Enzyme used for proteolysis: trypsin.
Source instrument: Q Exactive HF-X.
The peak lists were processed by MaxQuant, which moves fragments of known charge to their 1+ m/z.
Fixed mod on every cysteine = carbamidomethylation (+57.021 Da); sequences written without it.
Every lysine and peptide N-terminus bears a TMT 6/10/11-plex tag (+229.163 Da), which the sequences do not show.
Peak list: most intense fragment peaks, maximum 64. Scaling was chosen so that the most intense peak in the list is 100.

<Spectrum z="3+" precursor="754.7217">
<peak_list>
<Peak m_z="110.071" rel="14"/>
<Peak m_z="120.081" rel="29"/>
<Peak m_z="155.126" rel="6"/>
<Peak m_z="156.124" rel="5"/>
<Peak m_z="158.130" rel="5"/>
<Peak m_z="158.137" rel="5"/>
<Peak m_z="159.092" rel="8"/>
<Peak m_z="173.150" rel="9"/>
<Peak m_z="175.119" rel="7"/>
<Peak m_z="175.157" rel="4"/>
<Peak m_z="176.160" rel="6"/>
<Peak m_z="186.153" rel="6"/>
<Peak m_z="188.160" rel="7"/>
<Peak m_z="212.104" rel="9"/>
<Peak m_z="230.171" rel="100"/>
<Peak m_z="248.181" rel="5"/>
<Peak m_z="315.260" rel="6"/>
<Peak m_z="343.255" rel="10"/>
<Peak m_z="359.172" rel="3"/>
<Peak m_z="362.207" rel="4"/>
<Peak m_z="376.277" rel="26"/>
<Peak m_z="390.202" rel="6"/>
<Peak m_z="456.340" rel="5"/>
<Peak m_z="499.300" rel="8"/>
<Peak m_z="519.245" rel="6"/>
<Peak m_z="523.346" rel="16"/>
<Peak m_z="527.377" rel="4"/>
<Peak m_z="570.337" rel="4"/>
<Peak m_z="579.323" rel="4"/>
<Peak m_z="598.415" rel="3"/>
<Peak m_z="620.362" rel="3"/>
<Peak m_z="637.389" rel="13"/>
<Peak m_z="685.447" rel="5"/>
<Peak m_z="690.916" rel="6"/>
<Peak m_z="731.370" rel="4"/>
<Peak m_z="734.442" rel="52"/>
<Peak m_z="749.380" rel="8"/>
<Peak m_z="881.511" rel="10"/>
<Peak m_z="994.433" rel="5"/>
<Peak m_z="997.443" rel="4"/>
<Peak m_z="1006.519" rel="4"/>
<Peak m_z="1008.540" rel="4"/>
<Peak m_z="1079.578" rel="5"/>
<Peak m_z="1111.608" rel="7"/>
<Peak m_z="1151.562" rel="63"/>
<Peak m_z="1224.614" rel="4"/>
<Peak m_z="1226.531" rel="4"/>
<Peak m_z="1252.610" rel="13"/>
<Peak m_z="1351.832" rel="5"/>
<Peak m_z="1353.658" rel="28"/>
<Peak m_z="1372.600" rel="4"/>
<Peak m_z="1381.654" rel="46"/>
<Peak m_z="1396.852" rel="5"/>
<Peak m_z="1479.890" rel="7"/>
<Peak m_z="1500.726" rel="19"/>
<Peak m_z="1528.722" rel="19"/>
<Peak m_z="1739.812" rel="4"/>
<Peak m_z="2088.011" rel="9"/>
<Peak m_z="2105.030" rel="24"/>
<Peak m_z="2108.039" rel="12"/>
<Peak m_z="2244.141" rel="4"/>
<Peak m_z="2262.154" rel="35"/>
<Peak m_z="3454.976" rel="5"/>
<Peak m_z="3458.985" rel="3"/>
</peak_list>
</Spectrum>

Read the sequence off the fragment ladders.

The precursor at m/z 754.7217, charge 3+, has a neutral mass of 2261.143 Da.

y ladder, read from the C-terminal end, beginning with water plus a proton (19.018):
y1 376.277: +357.259 = K(+229.16)
y2 523.346: +147.069 = F
y3 637.389: +114.043 = N
y4 734.442: +97.053 = P
y5 881.511: +147.069 = F
y7 1111.608: +230.097 = maybe E + T, or M + V; order not shown
The gap from the last y ion to the whole peptide (MH+) is 1150.54, which corresponds to a gap, left open

We read the b series from the N-terminus, starting from a proton (1.007):
b1 390.202: +389.195 = C(+57.02) with the terminal +229.16
b2 519.245: +129.043 = E
b(n) 1151.562: +632.317 = a gap, left open
b(n) 1252.610: +101.048 = T
b(n) 1381.654: +129.044 = E
b(n) 1528.722: +147.068 = F
b(n) 1739.812: +211.090 = maybe N + P; order not shown
Between the last b ion and the whole peptide (MH+ - H2O): 504.33 = maybe F + K(+229.16); order not shown

These singly charged ions give only part of the sequence: CE[gap 632.317]TEFPNFK.

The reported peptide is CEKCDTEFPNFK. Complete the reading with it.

632.317: K(tmt)C(cam)D, 632.315 by calculation
Its calculated mass is 2261.143 Da, and the precursor gives 2261.143.

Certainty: 99%
Fragment annotation: y1 = 376.277, y2 = 523.346, y3 = 637.389, y4 = 734.442, y5 = 881.511, y7 = 1111.608, b1 = 390.202, b2 = 519.245, b5 = 1151.562, b6 = 1252.610, b7 = 1381.654, b8 = 1528.722, b10 = 1739.812, y3-NH3 = 620.362, a1 = 362.207, a6 = 1224.614, a7 = 1353.658, a8 = 1500.726, prec = 2262.154, int. PN = 212.104, int. FPN = 359.172, Imm-F = 120.081, cleaved tag = 230.171